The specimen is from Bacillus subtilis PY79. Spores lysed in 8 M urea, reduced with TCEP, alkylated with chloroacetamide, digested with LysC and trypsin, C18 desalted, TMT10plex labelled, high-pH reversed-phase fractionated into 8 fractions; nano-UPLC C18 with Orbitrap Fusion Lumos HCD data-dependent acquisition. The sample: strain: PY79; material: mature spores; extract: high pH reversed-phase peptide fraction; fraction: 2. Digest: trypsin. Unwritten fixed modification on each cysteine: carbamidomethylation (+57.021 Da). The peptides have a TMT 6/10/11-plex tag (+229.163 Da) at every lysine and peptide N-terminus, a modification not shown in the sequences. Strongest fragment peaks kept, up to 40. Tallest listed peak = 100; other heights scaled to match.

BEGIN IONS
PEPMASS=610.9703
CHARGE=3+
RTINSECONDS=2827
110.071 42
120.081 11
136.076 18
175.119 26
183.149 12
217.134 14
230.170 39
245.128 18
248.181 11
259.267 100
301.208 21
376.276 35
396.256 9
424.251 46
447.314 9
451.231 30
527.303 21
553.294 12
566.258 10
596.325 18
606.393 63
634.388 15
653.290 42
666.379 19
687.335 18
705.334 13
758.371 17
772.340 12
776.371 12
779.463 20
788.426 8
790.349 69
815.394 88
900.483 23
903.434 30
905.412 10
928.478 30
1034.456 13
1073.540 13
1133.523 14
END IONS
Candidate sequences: {"APECAGIIHSDFER": "99%"}
PTMs: only the fixed ones
Calculated monoisotopic mass: 1829.8933 Da
Error: -2.3 ppm
Matched intensity: 53%
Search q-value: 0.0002
Protein: Ribosome-binding ATPase YchF (ychF, P37518)
Species: Bacillus subtilis
Order not fixed by the main ion series: P2-E3, F12-E13
Ions assigned: 110.07 immonium H, 120.08 immonium F, 175.12 y1, 230.17 whole tag, 301.21 b1, 451.23 y3, 527.30 b3, 566.26 y4, 653.29 y5, 687.34 b4, 758.37 b5, 772.34 y6-18, 790.35 y6, 815.39 b6, 900.48 a7, 903.43 y7, 928.48 b7, 1073.54 y9